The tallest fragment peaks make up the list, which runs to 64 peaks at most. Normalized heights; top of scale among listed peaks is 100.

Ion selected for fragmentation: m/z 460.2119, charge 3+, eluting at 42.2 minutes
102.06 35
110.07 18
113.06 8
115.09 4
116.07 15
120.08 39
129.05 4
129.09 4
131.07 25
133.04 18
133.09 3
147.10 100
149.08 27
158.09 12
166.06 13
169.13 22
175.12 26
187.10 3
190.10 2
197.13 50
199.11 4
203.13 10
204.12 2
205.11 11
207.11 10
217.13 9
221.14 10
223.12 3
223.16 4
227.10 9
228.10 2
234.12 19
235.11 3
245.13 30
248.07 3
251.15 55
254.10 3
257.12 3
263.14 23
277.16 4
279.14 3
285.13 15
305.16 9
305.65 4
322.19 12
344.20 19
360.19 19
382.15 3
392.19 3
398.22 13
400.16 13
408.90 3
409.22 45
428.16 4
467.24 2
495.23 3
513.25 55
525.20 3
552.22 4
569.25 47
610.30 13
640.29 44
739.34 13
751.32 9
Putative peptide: LHFDPEAC[Carbamidomethyl]SFR
Conf.: 0.99
Modified residues: carbamidomethylation on C8 | Molecular formula: C61H87N17O18S | Calculated monoisotopic mass: 1377.6136 Da | Precursor error: +0.2 ppm | Share of listed intensity explained: 54% | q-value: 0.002 | Observed mass: 1377.614 Da | Peptide ends: one end was not made by the enzyme | Stretches of unproven order: L1-H2
Ions assigned:
- imm(E), 102.06
- imm(H), 110.07
- imm(F), 120.08
- imm(C(cam)), 133.04
- y(1)-NH3, 158.09
- y(1), 175.12
- internal PE-CO, 199.11
- internal SF-CO, 207.11
- a(2), 223.16
- internal PE, 227.10
- internal SF, 235.11
- internal C[Carbamidomethyl]S, 248.07
- b(2), 251.15
- b(4)^2, 257.12
- y(4)^2, 285.13
- y(2)-NH3, 305.16
- b(5)^2, 305.65
- y(2), 322.19
- y(3)-NH3, 392.19
- b(3), 398.22
- internal HFD, 400.16
- y(3), 409.22
- b(4)-H2O, 495.23
- b(4), 513.25
- y(4)-NH3, 552.22
- y(4), 569.25
- b(5), 610.30
- y(5), 640.29
- b(6), 739.34
- y(6)-H2O, 751.32

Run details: The proteins had been digested by trypsin. Acquisition was done on Q Exactive HF.